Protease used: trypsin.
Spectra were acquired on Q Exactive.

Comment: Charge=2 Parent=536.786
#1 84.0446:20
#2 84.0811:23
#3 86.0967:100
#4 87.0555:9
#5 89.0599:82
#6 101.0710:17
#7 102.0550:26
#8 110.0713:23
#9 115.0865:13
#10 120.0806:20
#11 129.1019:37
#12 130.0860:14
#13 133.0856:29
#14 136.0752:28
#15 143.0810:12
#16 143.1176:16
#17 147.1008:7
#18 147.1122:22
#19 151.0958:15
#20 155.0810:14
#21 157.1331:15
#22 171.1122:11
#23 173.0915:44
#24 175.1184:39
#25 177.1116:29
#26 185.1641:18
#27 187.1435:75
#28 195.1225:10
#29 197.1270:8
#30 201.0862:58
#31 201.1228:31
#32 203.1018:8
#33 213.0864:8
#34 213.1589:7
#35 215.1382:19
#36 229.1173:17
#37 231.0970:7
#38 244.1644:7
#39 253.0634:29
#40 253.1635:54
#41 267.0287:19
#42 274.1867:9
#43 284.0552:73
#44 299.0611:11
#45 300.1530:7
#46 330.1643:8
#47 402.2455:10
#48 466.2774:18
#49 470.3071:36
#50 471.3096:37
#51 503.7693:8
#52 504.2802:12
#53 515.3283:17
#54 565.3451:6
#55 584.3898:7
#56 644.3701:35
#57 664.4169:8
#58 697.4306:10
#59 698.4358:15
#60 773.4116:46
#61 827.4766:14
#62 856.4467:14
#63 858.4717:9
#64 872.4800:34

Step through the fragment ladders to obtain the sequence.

The uncharged mass of the precursor at m/z 536.786 (2+) is 1071.557 Da.

y series read C-terminus first; origin at water plus a proton (19.018):
y1 175.1184: +156.1006 = R
y2 274.1867: +99.0683 = V
y3 402.2455: +128.0588 = Q
y4 515.3283: +113.0828 = L/I
y5 644.3701: +129.0418 = E
y6 773.4116: +129.0415 = E
y7 872.4800: +99.0684 = V
Difference between MH+ and the last y ion: 200.08 = a gap, perhaps A + E

With a proton (1.007) as the starting point, the b ladder from the N-terminus reads:
b2 201.0862: +200.0789 = a gap, perhaps A + E
b3 300.1530: +99.0668 = V

That gives (200.0789 Da)VEELQVR; these steps do not settle the rest. L = Leu or Ile.

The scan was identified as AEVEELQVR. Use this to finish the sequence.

200.0789 = AE (calculated 200.080)
Calculated mass 1071.556 Da; observed 1071.557 Da.

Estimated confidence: firm
Labelled peaks:
immonium E-H2O: 84.0446
immonium L/I: 86.0967
immonium Q: 101.0710
immonium E: 102.0550
a2: 173.0915
y1: 175.1184
b2: 201.0862
y2: 274.1867
b3: 300.1530
y3: 402.2455
y4: 515.3283
y5: 644.3701
y6: 773.4116
y7: 872.4800